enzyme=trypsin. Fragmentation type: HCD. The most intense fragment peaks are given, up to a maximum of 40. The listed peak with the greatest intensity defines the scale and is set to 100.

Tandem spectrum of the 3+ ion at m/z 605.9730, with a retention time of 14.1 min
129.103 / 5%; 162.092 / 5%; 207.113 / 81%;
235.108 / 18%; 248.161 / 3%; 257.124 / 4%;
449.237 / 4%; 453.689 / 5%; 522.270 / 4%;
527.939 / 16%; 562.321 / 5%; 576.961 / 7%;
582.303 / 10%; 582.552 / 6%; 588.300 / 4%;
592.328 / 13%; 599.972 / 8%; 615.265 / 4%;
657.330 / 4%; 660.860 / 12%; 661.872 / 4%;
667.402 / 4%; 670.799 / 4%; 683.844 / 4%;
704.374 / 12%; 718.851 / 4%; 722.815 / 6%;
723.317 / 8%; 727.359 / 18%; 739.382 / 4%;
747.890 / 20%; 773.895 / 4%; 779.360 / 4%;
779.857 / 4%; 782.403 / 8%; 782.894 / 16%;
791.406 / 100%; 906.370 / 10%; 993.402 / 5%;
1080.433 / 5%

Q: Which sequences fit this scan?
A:
#1 SFSSSHSLC[+57.0215]RHNRIK: 0.99

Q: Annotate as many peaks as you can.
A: 791.406 (y13^2); 207.113 (a2); 747.890 (y12^2); 235.108 (b2); 782.894 (y13-17^2); 527.939 (y13^3); 592.328 (y9^2); 704.374 (y11^2); 660.860 (y10^2); 599.972 (p-18^3); 782.403 (y13-18^2); 576.961 (y14^3); 993.402 (b9); 129.103 (y1-18); 739.382 (y12-17^2); 667.402 (y5)